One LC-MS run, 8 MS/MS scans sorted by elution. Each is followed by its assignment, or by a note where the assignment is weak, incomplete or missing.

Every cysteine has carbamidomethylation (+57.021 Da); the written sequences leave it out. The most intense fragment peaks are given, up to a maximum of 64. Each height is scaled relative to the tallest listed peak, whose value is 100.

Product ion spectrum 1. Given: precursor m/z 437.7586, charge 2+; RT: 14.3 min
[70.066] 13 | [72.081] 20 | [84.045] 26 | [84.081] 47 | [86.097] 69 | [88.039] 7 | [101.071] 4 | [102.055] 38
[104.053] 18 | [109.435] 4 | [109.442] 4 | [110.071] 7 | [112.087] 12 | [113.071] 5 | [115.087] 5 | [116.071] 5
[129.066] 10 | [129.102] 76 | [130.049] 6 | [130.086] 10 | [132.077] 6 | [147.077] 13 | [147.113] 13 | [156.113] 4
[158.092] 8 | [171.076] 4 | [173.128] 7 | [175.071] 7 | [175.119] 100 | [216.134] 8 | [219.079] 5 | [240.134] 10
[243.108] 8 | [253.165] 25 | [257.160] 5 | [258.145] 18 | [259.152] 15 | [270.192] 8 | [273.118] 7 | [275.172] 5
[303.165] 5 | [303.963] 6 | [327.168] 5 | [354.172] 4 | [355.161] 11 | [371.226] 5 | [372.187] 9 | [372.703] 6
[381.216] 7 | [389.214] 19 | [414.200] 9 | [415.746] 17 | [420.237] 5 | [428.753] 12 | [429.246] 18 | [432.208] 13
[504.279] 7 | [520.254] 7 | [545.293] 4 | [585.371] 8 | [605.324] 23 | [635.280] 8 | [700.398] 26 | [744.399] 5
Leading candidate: LRTTIDR 99%
Precursor neutral mass: 873.503 Da
Interpreted peaks: 175.119 = y1, 504.279 = y4, 605.324 = y5, 303.165 = y5(2+), 381.216 = y6(2+), 270.192 = b2, 585.371 = b5, 700.398 = b6, 158.092 = y1-NH3, 273.118 = y2-NH3, 744.399 = y6-NH3, 372.703 = y6-NH3(2+), 253.165 = b2-NH3, 428.753 = precursor-H2O(2+), 429.246 = precursor-NH3(2+), 86.097 = imm. L/I, 88.039 = imm. D, 112.087 = imm. R-NH3
Likely co-fragmented peptide: SSKELEDMNQK, 3+, precursor 436.87. Ions: 147.113 = y1, 175.071 = b2, 275.172 = y2, 389.214 = y3, 432.208 = b4, 520.254 = y4, 545.293 = b5, 635.280 = y5

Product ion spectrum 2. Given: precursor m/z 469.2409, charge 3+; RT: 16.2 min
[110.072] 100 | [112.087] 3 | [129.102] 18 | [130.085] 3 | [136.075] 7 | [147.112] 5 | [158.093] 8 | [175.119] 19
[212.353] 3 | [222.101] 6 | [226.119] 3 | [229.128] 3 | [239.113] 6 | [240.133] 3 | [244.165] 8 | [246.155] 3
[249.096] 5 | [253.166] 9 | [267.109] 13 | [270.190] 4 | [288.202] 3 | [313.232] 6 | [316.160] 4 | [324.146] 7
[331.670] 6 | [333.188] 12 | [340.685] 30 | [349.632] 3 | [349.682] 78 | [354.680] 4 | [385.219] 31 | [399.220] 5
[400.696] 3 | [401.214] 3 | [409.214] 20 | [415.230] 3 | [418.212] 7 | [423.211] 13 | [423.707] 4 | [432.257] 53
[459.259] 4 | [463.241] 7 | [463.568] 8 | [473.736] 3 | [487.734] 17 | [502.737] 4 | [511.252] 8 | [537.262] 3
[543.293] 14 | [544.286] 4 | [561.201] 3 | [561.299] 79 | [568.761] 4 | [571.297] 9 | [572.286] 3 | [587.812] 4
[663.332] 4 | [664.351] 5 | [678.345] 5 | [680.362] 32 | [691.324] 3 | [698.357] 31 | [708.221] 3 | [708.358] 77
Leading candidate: LRDWHHEVSAR 99%
Precursor neutral mass: 1404.701 Da
Interpreted peaks: 175.119 = y1, 246.155 = y2, 333.188 = y3, 432.257 = y4, 561.299 = y5, 698.357 = y6, 349.682 = y6(2+), 418.212 = y7(2+), 511.252 = y8(2+), 568.761 = y9(2+), 270.190 = b2, 385.219 = b3, 571.297 = b4, 708.358 = b5, 354.680 = b5(2+), 423.211 = b6(2+), 487.734 = b7(2+), 537.262 = b8(2+), 158.093 = y1-NH3, 229.128 = y2-NH3, 316.160 = y3-NH3, 415.230 = y4-NH3, 543.293 = y5-H2O, 502.737 = y8-NH3(2+), 253.166 = b2-NH3, 691.324 = b5-NH3, 680.362 = a5, 463.241 = precursor-H2O(3+), 463.568 = precursor-NH3(3+), 239.113 = internal HE-CO, 249.096 = internal HE-H2O, 267.109 = internal HE, 324.146 = internal WH, 110.072 = imm. H, 112.087 = imm. R-NH3

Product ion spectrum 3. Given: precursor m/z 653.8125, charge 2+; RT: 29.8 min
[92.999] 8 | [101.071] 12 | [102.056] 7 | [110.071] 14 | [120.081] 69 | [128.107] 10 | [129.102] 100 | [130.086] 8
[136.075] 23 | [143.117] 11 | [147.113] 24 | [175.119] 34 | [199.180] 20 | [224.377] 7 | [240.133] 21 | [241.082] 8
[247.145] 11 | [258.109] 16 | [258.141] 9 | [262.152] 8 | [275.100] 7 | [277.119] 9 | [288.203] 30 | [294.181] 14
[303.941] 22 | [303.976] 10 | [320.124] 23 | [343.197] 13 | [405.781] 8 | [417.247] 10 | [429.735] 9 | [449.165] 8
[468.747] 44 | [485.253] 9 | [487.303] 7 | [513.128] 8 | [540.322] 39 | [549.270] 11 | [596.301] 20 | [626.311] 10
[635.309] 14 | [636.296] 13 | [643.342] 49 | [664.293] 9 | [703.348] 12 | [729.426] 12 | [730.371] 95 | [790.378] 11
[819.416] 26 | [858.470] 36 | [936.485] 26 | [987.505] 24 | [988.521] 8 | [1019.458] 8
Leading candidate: DGFEKSPEELR 90%
Precursor neutral mass: 1305.610 Da
Interpreted peaks: 175.119 = y1, 288.203 = y2, 417.247 = y3, 643.342 = y5, 730.371 = y6, 858.470 = y7, 429.735 = y7(2+), 987.505 = y8, 596.301 = y10(2+), 320.124 = b3, 449.165 = b4, 664.293 = b6, 626.311 = y5-NH3, 485.253 = y8-H2O(2+), 636.296 = a6, 277.119 = internal FE, 102.056 = imm. E, 120.081 = imm. F

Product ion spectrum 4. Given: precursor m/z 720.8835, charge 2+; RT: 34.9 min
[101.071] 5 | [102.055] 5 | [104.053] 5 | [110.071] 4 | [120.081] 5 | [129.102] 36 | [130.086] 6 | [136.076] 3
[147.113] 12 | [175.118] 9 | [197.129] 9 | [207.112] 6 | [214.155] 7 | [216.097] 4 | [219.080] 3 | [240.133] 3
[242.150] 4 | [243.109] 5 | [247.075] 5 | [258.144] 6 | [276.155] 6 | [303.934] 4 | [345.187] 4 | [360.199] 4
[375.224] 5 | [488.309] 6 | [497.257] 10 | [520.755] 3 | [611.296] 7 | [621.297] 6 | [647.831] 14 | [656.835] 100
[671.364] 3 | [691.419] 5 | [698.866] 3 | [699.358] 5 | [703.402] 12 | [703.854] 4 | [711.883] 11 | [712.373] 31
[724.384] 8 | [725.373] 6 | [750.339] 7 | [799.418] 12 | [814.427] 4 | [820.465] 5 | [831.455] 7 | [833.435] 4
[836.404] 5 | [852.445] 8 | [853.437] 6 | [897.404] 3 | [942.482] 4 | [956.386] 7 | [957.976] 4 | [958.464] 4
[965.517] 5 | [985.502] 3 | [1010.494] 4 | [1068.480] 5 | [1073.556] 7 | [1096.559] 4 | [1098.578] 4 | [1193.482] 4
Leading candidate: STRFEEFLQRK 99%
Precursor neutral mass: 1439.752 Da
Interpreted peaks: 147.113 = y1, 691.419 = y5, 820.465 = y6, 1096.559 = y8, 345.187 = b3, 621.297 = b5, 750.339 = b6, 897.404 = b7, 1010.494 = b8, 647.831 = b10(2+), 129.102 = y1-H2O, 130.086 = y1-NH3, 711.883 = precursor-H2O(2+), 712.373 = precursor-NH3(2+), 101.071 = imm. Q, 102.055 = imm. E, 120.081 = imm. F
Likely co-fragmented peptide: KMEGDLNEM(ox)EIQLNHANR, 3+, precursor 720.01. Ions: 175.118 = y1, 360.199 = y3, 497.257 = y4, 611.296 = y5, 724.384 = y6, 852.445 = y7, 1193.482 = b10

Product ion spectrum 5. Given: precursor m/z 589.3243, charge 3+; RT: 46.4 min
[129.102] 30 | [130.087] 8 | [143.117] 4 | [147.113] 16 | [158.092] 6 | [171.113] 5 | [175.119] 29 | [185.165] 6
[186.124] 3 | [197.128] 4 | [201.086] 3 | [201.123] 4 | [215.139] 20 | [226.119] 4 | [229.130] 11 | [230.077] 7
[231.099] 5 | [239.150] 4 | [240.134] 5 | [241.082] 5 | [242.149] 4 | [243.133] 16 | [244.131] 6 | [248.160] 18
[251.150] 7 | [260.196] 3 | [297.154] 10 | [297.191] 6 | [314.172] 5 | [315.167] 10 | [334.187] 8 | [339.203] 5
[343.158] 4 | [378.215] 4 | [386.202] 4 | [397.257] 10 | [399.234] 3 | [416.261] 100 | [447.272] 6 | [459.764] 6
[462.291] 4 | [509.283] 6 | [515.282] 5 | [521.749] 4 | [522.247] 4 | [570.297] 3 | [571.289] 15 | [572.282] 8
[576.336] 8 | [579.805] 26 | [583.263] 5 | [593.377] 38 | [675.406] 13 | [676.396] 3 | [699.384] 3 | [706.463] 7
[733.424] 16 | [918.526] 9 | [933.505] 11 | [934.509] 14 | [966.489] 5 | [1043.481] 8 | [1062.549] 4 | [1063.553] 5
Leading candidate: QKLFQADNDLPVHLK 90%
Precursor neutral mass: 1764.951 Da
Interpreted peaks: 147.113 = y1, 260.196 = y2, 397.257 = y3, 593.377 = y5, 297.191 = y5(2+), 706.463 = y6, 129.102 = y1-H2O, 130.087 = y1-NH3, 239.150 = b2-H2O, 240.134 = b2-NH3, 699.384 = b6-NH3, 1043.481 = b9-NH3, 521.749 = b9-H2O(2+), 522.247 = b9-NH3(2+)
Likely co-fragmented peptide: IEAEPIQFTK, 2+, precursor 588.32. Ions: 243.133 = b2, 248.160 = y2, 314.172 = b3, 733.424 = y6, 933.505 = y8, 1062.549 = y9

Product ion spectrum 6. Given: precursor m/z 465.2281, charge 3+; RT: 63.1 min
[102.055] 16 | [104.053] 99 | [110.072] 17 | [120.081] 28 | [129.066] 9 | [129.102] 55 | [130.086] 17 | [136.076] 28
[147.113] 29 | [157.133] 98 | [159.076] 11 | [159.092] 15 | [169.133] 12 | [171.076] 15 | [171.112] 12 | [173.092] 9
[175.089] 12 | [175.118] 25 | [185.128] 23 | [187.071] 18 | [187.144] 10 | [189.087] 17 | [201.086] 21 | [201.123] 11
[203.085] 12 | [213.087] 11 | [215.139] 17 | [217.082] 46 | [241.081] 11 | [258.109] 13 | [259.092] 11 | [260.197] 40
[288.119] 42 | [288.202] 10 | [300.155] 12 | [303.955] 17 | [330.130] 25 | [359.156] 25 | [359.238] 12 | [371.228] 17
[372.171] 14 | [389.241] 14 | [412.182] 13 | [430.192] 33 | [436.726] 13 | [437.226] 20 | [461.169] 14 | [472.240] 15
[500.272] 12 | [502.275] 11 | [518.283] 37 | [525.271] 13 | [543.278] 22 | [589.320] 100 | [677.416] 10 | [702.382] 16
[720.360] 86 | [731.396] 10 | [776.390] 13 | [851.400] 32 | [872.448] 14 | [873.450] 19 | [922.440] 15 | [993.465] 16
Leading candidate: AITDAAMMAEELK 99%
Precursor neutral mass: 1392.662 Da
Interpreted peaks: 147.113 = y1, 260.197 = y2, 389.241 = y3, 518.283 = y4, 589.320 = y5, 720.360 = y6, 851.400 = y7, 922.440 = y8, 185.128 = b2, 472.240 = b5, 543.278 = b6, 129.102 = y1-H2O, 130.086 = y1-NH3, 371.228 = y3-H2O, 500.272 = y4-H2O, 525.271 = b6-H2O, 157.133 = a2, 159.076 = internal DA-CO, 173.092 = internal AE-CO, 175.089 = internal AM-CO, 187.071 = internal DA, 187.144 = internal IT-CO, 189.087 = internal TD-CO, 201.086 = internal AE, 203.085 = internal AM, 215.139 = internal IT, 217.082 = internal TD, 241.081 = internal EE-H2O, 258.109 = internal DAA, 259.092 = internal EE, 288.119 = internal TDA, 330.130 = internal AEE, 359.156 = internal TDAA, 461.169 = internal MAEE, 102.055 = imm. E, 104.053 = imm. M

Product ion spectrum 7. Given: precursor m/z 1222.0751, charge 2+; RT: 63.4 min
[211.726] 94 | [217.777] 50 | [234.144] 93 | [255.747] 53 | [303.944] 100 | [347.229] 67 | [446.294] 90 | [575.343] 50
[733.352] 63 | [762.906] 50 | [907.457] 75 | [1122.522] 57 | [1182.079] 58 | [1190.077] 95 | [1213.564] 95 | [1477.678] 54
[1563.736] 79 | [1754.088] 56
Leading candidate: EKSEMKM(ox)EIDDLASNMEVISK 65% or EKSEM(ox)KMEIDDLASNMEVISK 25%
Positional isomers that this scan does not fully resolve.
Precursor neutral mass: 2442.136 Da
Interpreted peaks (best match): 234.144 = y2, 347.229 = y3, 446.294 = y4, 575.343 = y5, 907.457 = y8, 1563.736 = y14, 733.352 = b6, 1122.522 = b9, 1190.077 = precursor-CH4SO(2+), 1213.564 = precursor-NH3(2+)

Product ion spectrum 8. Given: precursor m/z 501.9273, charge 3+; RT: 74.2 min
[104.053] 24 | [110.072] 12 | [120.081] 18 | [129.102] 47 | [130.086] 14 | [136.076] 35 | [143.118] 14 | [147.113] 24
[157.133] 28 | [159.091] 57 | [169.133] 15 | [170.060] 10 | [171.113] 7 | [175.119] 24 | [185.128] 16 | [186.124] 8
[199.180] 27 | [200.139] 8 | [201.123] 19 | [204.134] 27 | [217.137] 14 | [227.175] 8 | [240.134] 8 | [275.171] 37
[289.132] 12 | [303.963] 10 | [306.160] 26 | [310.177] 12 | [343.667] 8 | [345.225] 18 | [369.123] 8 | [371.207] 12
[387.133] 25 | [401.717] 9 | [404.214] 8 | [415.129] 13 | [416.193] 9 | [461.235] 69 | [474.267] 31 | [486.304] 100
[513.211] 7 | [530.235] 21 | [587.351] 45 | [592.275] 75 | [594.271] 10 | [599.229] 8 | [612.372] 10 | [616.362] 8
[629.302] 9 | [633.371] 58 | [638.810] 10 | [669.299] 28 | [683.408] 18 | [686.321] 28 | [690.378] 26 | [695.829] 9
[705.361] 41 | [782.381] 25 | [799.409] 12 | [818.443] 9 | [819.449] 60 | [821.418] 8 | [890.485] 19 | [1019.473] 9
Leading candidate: NPFGNVGLLMGEAGK 99%
Precursor neutral mass: 1502.760 Da
Interpreted peaks: 147.113 = y1, 204.134 = y2, 275.171 = y3, 404.214 = y4, 461.235 = y5, 592.275 = y6, 705.361 = y7, 818.443 = y8, 416.193 = b4, 530.235 = b5, 629.302 = b6, 686.321 = b7, 799.409 = b8, 129.102 = y1-H2O, 130.086 = y1-NH3, 186.124 = y2-H2O, 513.211 = b5-NH3, 669.299 = b7-NH3, 782.381 = b8-NH3, 104.053 = imm. M, 120.081 = imm. F
Likely co-fragmented peptide: LAWFPLTR, 2+, precursor 502.29. Ions: 175.119 = y1, 185.128 = b2, 371.207 = b3, 486.304 = y4, 633.371 = y5, 819.449 = y6, 890.485 = y7

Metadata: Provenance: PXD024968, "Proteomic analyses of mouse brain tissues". The sample was prepared from Mus musculus. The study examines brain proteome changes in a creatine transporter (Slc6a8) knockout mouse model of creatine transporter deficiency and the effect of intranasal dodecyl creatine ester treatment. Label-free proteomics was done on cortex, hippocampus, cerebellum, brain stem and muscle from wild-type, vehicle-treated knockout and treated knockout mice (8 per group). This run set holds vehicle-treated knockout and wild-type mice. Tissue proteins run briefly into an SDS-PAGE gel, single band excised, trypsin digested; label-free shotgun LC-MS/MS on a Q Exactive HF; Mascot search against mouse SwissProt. The proteins underwent trypsin digestion. Spectra were recorded on Q Exactive HF using HCD fragmentation.